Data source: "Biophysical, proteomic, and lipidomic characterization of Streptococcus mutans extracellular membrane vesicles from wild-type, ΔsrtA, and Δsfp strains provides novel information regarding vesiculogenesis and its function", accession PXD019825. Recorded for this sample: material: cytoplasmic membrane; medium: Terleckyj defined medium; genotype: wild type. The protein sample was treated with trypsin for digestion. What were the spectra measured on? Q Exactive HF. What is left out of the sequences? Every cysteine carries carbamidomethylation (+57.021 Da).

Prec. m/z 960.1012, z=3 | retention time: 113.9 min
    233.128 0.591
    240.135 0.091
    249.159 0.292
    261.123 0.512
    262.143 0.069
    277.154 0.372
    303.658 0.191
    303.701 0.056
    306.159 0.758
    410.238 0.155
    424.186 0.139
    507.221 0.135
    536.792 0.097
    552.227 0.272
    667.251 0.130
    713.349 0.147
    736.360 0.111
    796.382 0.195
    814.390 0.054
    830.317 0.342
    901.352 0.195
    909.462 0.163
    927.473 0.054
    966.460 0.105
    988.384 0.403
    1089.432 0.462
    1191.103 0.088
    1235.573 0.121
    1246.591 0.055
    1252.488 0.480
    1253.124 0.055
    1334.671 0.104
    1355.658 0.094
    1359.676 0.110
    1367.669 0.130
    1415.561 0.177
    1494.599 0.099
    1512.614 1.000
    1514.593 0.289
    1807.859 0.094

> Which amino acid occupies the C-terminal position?
Arginine, i.e. R.

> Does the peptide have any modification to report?
No, there is none to report.

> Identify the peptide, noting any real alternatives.
IYYPAAGLSTDTIPYYTSAYDMDMR
Conf.: firm

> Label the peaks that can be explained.
y12 (1512.614); y2 (306.159); internal-YP-CO (233.128); internal-YP (261.123); y10 (1252.488); y9 (1089.432); y8 (988.384); b2 (277.154); y6 (830.317); a2 (249.159); y4 (552.227); y7 (901.352); y11 (1415.561); internal-PAAGL (410.238); internal-YYP (424.186); y5 (667.251); b7 (736.360); y12-H2O (1494.599); internal-PAA (240.135)

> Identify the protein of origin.
Ribonucleoside-diphosphate reductase (nrdE, A0AAX1K5T3), residues 612 to 636.

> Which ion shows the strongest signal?
The peak at m/z 1512.614 is y12: the last 12 residues (PYYTSAYDMDMR), charge 1+.

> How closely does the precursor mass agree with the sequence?
Calculated m/z: 960.1032; error: -2.1 ppm.